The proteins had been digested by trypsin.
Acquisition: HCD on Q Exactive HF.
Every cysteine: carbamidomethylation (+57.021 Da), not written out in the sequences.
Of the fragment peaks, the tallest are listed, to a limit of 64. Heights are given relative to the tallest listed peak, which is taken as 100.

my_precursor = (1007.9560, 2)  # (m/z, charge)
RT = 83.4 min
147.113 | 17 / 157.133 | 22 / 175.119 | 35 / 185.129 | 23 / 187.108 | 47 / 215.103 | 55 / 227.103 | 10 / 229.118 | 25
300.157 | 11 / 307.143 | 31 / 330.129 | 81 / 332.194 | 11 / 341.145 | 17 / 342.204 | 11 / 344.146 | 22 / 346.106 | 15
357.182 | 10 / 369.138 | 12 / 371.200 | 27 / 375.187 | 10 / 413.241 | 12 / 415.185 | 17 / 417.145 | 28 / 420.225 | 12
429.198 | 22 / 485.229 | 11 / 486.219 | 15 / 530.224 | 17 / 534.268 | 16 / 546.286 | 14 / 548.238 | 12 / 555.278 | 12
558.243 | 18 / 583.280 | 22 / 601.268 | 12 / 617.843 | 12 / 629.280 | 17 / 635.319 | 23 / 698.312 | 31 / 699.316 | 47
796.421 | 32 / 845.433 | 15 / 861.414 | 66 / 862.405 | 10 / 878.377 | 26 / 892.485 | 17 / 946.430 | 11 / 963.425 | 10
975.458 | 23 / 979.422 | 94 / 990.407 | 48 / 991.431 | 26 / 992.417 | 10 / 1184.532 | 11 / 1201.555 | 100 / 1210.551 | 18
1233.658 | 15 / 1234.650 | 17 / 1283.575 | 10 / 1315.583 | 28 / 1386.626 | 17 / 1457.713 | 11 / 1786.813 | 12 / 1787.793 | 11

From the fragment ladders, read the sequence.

Precursor m/z = 1007.9560, charge = 2+, neutral mass = 2013.897 Da.

y ions: C-terminus first, starting mass water plus a proton (19.018):
y1 147.113: +128.095 = K
y2 307.143: +160.030 = C(+57.02)
y3 420.225: +113.082 = L/I
y4 534.268: +114.043 = N
y5 635.319: +101.051 = T
y7 861.414: +226.095 = perhaps E + P (order unknown)
y8 975.458: +114.044 = N
y10 1201.555: +226.097 = perhaps E + P (order unknown)
y11 1315.583: +114.028 = N
y12 1386.626: +71.043 = A
Last y -> MH+ (whole peptide): 628.28 = a stretch of undetermined residues

Beginning at a proton (1.007), read the b ions from the N-terminus:
b2 215.103: +214.096 = perhaps D + V (order unknown)
b3 330.129: +115.026 = D
b4 429.198: +99.069 = V
b5 558.243: +129.045 = E
b6 629.280: +71.037 = A

Together the steps give [214.096]DVEAAN[226.097]N[226.095]TNLCK, with each open stretch written as its mass. L stands for leucine or isoleucine, which have the same mass.

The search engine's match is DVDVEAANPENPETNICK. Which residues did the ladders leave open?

DV weighs 214.095, for the gap of 214.096.
PE weighs 226.095, for the gap of 226.097.
PE weighs 226.095, for the gap of 226.095.
Its calculated mass is 2013.895 Da, and the precursor gives 2013.897.

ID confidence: secure
Peaks accounted for:
- y1, 147.11
- a2, 187.11
- b2, 215.10
- int(VEA), 300.16
- y2, 307.14
- b3, 330.13
- int(NPE), 341.15
- int(DVE), 344.15
- int(DVEA), 415.19
- y3, 420.23
- b4, 429.20
- y4, 534.27
- int(PETNI), 555.28
- b5, 558.24
- b6, 629.28
- y5, 635.32
- y7, 861.41
- y8, 975.46
- y10-NH3, 1184.53
- y10, 1201.56
- y11, 1315.58
- y12, 1386.63